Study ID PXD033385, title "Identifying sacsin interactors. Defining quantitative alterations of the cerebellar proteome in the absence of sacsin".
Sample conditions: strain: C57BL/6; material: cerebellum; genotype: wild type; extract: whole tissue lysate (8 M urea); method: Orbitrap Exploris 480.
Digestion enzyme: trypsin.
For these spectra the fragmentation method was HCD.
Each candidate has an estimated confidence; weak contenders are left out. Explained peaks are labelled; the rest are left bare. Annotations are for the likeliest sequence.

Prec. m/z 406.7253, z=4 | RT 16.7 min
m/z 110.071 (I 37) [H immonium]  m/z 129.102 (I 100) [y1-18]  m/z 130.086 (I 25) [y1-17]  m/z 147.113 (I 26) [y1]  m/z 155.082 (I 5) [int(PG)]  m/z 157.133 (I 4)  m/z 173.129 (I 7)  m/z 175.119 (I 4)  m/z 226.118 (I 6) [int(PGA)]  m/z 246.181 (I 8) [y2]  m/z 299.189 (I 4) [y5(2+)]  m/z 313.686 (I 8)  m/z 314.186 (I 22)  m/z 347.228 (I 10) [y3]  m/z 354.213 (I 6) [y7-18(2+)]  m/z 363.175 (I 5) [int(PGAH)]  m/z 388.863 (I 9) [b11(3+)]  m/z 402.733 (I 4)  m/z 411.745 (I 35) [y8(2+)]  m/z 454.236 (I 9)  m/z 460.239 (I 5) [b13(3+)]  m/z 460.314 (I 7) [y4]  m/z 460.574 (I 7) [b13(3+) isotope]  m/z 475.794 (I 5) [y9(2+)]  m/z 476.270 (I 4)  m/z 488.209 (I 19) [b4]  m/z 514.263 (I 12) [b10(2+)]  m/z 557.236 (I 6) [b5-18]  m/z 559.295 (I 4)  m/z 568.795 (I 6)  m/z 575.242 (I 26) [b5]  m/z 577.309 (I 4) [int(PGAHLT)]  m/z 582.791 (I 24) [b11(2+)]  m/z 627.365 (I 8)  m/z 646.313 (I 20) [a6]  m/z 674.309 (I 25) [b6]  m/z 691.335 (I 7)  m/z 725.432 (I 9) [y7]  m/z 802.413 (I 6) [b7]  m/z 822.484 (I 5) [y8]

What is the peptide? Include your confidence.
SREDSVKPGAHLTVK
Match probability: 99%
Other contenders: none close